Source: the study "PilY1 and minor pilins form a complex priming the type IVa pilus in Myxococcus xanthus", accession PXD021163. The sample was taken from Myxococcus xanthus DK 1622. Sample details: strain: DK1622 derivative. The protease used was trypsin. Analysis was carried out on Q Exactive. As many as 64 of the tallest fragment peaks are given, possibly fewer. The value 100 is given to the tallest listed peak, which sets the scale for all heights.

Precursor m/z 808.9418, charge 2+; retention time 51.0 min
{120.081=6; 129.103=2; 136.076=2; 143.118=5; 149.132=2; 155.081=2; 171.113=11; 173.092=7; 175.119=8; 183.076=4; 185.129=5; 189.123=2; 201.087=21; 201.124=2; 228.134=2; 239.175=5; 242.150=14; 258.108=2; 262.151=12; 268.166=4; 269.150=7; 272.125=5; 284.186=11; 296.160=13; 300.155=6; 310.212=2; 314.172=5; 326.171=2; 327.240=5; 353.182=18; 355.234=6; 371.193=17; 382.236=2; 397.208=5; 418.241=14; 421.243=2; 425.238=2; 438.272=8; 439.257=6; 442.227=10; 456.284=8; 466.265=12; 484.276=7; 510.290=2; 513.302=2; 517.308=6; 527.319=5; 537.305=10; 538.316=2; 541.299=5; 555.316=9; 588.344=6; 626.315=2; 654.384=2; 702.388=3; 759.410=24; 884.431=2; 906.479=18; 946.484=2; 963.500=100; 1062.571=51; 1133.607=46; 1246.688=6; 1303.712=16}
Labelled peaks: {"120.08": "immonium F", "143.12": "int(LG-28)", "171.11": "int(LG)", "173.09": "a2", "175.12": "y1", "183.08": "b2-18", "185.13": "int(AL)", "201.09": "b2", "228.13": "int(AVG)", "242.15": "int(ALG)", "262.15": "y2", "296.16": "b3-18", "314.17": "b3", "353.18": "b4-18", "355.23": "int(ALGL)", "371.19": "b4", "418.24": "y4", "456.28": "a5", "466.27": "b5-18", "484.28": "b5", "517.31": "y5", "527.32": "a6", "537.31": "b6-18", "555.32": "b6", "588.34": "y6", "654.38": "b7", "702.39": "y7", "759.41": "y8", "906.48": "y9", "963.50": "y10", "1062.57": "y11", "1133.61": "y12", "1246.69": "y13", "1303.71": "y14"}
Ranking: {"EALGLAVGFGNAVGVSR": "almost certain"}
Modified residues: none | Chemical formula: C71H117N21O22 | Calculated monoisotopic mass: 1615.8682 Da | Protein match: Efflux transporter, HAE1 family, outer membrane efflux protein (MXAN_5030, Q1D2D8) | Species: Myxococcus xanthus | Observed mass: 1615.869 Da